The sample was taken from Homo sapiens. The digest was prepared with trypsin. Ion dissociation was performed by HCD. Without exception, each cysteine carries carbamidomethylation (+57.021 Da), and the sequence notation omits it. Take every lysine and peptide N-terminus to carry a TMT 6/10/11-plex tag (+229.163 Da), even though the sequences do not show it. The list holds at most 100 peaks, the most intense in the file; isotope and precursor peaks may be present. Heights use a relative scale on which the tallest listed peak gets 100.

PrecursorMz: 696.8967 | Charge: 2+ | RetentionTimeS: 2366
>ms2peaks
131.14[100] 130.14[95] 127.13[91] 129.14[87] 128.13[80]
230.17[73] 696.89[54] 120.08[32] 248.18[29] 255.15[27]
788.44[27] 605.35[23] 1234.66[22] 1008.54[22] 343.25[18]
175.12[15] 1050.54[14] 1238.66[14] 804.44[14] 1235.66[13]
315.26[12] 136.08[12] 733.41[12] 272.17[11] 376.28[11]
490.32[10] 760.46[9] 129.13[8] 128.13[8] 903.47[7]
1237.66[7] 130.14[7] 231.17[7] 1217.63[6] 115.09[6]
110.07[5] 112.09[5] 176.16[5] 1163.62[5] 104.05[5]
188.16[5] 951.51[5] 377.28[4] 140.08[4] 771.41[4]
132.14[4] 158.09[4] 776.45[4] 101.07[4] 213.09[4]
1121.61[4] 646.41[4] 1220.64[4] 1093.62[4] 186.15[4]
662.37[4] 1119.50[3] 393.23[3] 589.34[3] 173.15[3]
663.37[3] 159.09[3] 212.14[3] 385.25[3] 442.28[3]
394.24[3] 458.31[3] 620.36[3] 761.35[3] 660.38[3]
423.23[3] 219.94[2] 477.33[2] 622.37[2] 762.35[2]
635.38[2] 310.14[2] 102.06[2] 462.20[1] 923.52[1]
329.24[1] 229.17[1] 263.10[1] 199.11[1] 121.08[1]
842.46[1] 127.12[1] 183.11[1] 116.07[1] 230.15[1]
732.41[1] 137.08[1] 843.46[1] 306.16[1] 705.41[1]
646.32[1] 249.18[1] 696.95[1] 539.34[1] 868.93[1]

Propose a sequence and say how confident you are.
LFDQAFGLPR
Confidence: almost certain, 99%

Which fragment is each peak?
y1: 175.12
y2: 272.17
y3: 385.25
y4: 442.28
y5: 589.34
y6: 660.38
y7: 788.44
y8: 903.47
y9: 1050.54
b1: 343.25
b2: 490.32
b3: 605.35
b4: 733.41
b5: 804.44
b6: 951.51
b7: 1008.54
b8: 1121.61
y1-NH3: 158.09
y2-NH3: 255.15
y7-NH3: 771.41
a1: 315.26
a4: 705.41
a5: 776.45
a6: 923.52
a8: 1093.62
p^2+: 696.89
int(FD): 263.10
int(FDQA): 462.20
immonium Q: 101.07
immonium R-NH3: 112.09
immonium F: 120.08
whole tag: 230.17
reporter ion: 127.12
reporter ion: 127.13
reporter ion: 128.13
reporter ion: 128.13
reporter ion: 129.13
reporter ion: 129.14
reporter ion: 130.14
reporter ion: 130.14
reporter ion: 131.14
immonium F isotope: 121.08
reporter ion isotope: 132.14
whole tag isotope: 231.17